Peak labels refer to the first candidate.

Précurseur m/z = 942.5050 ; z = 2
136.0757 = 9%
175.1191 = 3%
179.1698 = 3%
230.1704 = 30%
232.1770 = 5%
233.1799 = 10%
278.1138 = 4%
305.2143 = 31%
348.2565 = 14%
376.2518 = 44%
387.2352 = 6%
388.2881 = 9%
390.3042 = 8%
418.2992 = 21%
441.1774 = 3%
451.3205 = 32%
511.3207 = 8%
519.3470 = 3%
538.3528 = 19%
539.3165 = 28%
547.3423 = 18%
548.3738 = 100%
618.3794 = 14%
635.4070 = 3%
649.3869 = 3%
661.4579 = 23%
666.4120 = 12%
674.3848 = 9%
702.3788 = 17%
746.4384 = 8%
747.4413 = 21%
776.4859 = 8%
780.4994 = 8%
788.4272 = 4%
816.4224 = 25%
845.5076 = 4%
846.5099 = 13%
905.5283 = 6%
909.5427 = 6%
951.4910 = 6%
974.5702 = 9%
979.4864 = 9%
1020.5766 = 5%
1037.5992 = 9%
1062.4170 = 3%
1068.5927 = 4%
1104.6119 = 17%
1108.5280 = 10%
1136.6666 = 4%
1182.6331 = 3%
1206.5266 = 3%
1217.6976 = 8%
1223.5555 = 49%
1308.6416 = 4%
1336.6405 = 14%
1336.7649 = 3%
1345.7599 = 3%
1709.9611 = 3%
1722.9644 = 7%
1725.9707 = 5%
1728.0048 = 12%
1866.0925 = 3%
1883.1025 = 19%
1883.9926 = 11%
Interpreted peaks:
451.3205 y1
548.3738 y2
661.4579 y3
776.4859 y4
905.5283 y5
1068.5927 y6
1182.6331 y7
376.2518 b1
539.3165 b2
702.3788 b3
816.4224 b4
979.4864 b5
1108.5280 b6
1223.5555 b7
1336.6405 b8
1206.5266 b7-17
348.2565 a1
511.3207 a2
674.3848 a3
788.4272 a4
951.4910 a5
1308.6416 a8
278.1138 YN internal
441.1774 YYN internal
136.0757 Imm-Y
305.2143 intact tag
Candidates, best first:
- (+304.21)-AYYNYEDLPK(+304.21) [firm]
Mass error: -0.4 ppm | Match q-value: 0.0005 | Measured neutral mass: 1882.995 Da | Order not shown by the fragments: none

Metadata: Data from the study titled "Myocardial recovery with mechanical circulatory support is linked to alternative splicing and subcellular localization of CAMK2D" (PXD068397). Taxon: Homo sapiens. Digestion protease: trypsin. The spectra were recorded on Q Exactive HF-X. Multiply charged fragments may be listed at their singly charged m/z, since the data were charge-deconvoluted.